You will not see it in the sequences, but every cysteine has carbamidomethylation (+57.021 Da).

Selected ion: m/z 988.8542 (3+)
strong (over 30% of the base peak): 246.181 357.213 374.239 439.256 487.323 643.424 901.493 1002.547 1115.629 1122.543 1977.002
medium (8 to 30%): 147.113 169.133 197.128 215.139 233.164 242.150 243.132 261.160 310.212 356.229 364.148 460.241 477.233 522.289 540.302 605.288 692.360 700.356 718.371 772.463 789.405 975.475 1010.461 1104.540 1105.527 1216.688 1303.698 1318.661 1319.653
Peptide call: IFTDLQAEGFPVIETSTLTEEGVIQVK
Match confidence: 0.99
Other possibilities: none found
Modified residues: none | Formula: C134H214N30O45 | Mass error: +1.0 ppm | Matched intensity: 86% | Organism: Cricetulus griseus | Observed mass: 2963.541 Da | Order not fixed by the main ion series: I1-F2, T3-D4, L5-Q6, E8-G9, P11-V12, I13-T15, E21-V23
Marked peaks: 147.113 y1+, 246.181 y2+, 374.239 y3+, 487.323 y4+, 772.463 y7+, 901.493 y8+, 1002.547 y9+, 1115.629 y10+, 1216.688 y11+, 1303.698 y12+, 261.160 b2+, 477.233 b4+, 718.371 b6+, 789.405 b7+, 975.475 b9+, 1122.543 b10+, 1318.661 b12+, 356.229 y3-H2O+, 357.213 y3-NH3+, 700.356 b6-H2O+, 1104.540 b10-H2O+, 1105.527 b10-NH3+, 233.164 a2+, 169.133 int(PV-CO), 197.128 int(PV), 215.139 int(TL), 242.150 int(LQ), 243.132 int(IE), 310.212 int(PVI), 364.148 int(FTD), 439.256 int(PVIE), 540.302 int(PVIET), 1319.653 b12+ 13C

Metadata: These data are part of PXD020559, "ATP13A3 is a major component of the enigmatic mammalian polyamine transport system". The sample was taken from Cricetulus griseus. The protease used was trypsin. The mass spectrometer was Q Exactive HF. Fragment peaks have been charge-reduced to 1+ wherever their charge could be determined.